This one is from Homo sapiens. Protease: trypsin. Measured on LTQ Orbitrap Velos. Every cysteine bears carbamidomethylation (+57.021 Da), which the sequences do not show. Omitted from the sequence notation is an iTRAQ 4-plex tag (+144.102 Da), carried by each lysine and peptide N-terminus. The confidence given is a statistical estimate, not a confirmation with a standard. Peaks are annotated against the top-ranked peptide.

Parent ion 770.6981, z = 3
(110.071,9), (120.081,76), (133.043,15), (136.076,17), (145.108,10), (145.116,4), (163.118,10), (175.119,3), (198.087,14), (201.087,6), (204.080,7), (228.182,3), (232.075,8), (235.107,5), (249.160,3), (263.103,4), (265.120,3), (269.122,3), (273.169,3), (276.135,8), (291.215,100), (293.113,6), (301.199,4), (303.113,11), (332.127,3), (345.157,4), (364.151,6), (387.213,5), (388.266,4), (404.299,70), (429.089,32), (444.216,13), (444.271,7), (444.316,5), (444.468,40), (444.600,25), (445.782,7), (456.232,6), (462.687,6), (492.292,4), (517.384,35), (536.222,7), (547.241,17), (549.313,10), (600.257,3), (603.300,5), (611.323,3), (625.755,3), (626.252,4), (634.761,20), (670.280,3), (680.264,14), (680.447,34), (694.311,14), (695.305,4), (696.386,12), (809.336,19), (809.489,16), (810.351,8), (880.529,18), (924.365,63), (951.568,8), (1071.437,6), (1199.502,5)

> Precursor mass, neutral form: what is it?
2309.072 Da, the result of (m/z minus 1.00728) times 3.

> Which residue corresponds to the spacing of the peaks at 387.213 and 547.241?
Here the gap is 160.028, a match for cysteine (C) with carbamidomethylation with its residue mass of 160.031.

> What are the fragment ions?
imm. F 120.081, imm. C(cam) 133.043, imm. Y 136.076, cleaved tag 145.108, int AE 201.087, int CA-CO 204.080, int CA 232.075, int FD-CO 235.107, int FD 263.103, int EY-CO 265.120, b1 273.169, int FQ 276.135, y1 291.215, int EY 293.113, int CAA 303.113, int AEY 364.151, b2 387.213, y2 404.299, y3 517.384, b3 547.241, y9-H2O 2+ 611.323, y4 680.447, b4 694.311, b5 809.336, y5 809.489, y6 880.529, b6 924.365, y7 951.568, b7 1071.437, b8 1199.502

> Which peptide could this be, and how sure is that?
QNCFDDFQCAAEYLIK
Est. probability: 0.99

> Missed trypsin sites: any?
There are none.

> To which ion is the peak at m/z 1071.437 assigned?
Identity of m/z 1071.437: b7 - the first 7 residues (QNCFDDF), charge 1+.

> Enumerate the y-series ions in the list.
y1, y2, y3, y4, y5, y6 and y7.